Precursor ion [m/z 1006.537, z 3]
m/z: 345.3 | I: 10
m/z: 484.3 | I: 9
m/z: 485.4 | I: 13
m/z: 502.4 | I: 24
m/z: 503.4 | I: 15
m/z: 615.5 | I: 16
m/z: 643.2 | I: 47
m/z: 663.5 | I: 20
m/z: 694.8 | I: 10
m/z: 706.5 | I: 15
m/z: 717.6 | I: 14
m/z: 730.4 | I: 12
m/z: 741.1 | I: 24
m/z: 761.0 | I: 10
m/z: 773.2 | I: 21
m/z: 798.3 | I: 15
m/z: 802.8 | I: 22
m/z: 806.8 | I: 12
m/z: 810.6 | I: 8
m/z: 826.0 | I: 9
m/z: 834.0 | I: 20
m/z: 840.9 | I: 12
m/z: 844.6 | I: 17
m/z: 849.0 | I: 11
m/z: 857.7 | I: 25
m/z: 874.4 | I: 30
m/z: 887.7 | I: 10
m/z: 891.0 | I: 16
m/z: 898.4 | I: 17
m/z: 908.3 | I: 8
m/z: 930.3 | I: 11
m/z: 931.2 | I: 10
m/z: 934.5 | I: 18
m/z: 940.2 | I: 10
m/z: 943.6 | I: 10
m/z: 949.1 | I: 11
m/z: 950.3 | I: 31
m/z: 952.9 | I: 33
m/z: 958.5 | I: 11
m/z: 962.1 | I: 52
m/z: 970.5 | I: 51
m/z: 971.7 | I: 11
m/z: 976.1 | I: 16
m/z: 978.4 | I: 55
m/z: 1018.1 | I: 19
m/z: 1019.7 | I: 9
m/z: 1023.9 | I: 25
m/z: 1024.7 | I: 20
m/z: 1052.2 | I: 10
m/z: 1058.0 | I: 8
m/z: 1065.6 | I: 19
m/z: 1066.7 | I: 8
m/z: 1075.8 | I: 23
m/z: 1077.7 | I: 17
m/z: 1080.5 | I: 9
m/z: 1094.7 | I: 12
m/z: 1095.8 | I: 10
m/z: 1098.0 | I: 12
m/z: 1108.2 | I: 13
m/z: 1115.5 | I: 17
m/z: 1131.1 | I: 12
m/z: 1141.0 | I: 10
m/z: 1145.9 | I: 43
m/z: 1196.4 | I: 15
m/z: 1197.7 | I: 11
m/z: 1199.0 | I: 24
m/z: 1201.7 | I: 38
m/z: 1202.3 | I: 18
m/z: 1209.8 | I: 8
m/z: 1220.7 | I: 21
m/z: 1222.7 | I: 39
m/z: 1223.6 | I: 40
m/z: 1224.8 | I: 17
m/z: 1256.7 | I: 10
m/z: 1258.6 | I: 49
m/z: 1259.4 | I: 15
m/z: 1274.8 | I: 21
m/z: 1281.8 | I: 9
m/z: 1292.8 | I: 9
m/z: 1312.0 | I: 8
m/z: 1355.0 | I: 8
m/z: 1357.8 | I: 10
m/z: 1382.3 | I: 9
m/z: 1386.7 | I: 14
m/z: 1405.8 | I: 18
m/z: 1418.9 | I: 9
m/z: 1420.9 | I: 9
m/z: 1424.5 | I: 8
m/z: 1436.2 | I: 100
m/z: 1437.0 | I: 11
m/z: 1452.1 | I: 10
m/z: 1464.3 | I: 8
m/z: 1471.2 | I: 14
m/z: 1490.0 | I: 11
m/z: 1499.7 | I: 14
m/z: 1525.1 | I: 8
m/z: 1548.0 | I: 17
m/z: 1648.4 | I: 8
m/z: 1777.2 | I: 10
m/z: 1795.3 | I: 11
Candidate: AHVTLGC(+57.02)AADVQPVQ(+0.98)TGLDLLEILQQVK 0.60; AHVTLGC(+57.02)AADVQ(+0.98)PVQTGLDLLEILQQVK 0.15
The fragments leave the site open.
Interpreted peaks, taking the likeliest candidate:
m/z 484.3: y4-H2O
m/z 502.4: y4
m/z 615.5: y5
m/z 810.6: b8
m/z 857.7: y7
m/z 898.4: y16++
m/z 962.1: y17++
m/z 970.5: y8
m/z 971.7: y8 M+1
m/z 978.4: b10-H2O
m/z 1024.7: b20++
m/z 1077.7: b11-H2O
m/z 1145.9: b22++
m/z 1199.0: y10
m/z 1202.3: b23++
m/z 1223.6: b12
m/z 1224.8: b12 M+1
m/z 1258.6: b24++
m/z 1312.0: y11
m/z 1386.7: b26++
m/z 1436.2: b27++
m/z 1795.3: y16

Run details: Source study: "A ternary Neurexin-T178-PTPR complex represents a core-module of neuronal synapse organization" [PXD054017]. Species in the dataset: Mus musculus and Rattus norvegicus. Conditions of this sample: material: brain membrane fraction; treatment: affinity purification with anti-GRM4; method: Orbitrap Elite, CID top10. Proteins were digested with trypsin. Ions fragmented via CID. Low-resolution MS/MS; allow 0.5 m/z on fragment masses.